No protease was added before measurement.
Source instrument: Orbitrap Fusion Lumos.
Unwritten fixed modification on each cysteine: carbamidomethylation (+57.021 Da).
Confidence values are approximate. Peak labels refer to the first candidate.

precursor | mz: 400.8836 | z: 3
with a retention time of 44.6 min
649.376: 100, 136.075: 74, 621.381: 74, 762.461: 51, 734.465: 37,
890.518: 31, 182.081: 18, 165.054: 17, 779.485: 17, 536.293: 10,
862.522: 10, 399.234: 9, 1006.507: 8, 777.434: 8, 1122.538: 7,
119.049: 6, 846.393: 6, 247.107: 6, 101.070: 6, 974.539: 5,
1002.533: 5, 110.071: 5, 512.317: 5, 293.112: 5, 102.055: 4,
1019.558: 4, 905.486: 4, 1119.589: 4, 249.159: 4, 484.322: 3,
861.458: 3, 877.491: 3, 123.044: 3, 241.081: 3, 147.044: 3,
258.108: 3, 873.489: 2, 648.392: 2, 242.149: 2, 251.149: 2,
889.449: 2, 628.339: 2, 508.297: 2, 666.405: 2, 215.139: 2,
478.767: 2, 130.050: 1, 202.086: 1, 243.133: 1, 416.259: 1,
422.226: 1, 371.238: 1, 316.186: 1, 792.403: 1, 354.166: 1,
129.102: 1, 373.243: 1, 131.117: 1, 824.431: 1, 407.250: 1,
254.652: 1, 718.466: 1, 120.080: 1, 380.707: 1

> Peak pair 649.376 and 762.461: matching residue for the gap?
That is a gap of 113.085, so it matches leucine or isoleucine (L/I) (residue mass 113.084).

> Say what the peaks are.
182.081 -> y1, 243.133 -> b2, 399.234 -> b3, 512.317 -> b4, 649.376 -> b5, 762.461 -> b6, 890.518 -> b7, 1019.558 -> b8, 293.112 -> y2-H2O, 316.186 -> b5-H2O++, 873.489 -> b7-NH3, 1002.533 -> b8-NH3, 215.139 -> a2, 371.238 -> a3, 484.322 -> a4, 621.381 -> a5, 734.465 -> a6, 862.522 -> a7, 242.149 -> int LQ, 251.149 -> int IH, 258.108 -> int QE, 407.250 -> int RIH, 536.293 -> int ERIH, 101.070 -> immonium Q, 102.055 -> immonium E, 110.071 -> immonium H, 136.075 -> immonium Y

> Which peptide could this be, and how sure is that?
  LERIHLQEY - 99%